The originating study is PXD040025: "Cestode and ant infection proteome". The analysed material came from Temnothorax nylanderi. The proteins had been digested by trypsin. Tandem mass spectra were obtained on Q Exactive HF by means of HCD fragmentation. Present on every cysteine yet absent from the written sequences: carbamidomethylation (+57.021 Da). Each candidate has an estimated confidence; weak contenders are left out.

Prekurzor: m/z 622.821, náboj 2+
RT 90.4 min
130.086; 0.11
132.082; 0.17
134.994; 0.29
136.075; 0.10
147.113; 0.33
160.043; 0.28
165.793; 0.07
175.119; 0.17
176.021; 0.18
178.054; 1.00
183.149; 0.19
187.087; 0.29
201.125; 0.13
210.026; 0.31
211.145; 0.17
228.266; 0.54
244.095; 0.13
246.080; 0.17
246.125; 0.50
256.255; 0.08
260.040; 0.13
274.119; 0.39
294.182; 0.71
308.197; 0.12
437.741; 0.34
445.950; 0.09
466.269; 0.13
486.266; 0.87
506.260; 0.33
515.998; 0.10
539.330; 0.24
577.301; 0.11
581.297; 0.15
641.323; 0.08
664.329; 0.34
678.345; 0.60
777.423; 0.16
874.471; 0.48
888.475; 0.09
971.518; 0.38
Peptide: SWPPISAPDFK (confidence 99%)
Elemental formula: C60H85N13O16
Bonds covered: 8 of 10
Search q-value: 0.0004
Annotated peaks:
147.11 y1+
294.18 y2+
506.26 y4+
577.30 y5+
664.33 y6+
777.42 y7+
874.47 y8+
437.74 y8++
971.52 y9+
486.27 y9++
274.12 b2+
581.30 b5+
130.09 y1-NH3+
246.13 a2+
183.15 int(PI-CO)
201.13 int(IS)
211.15 int(PI)
308.20 int(PPI)
466.27 int(PPISA)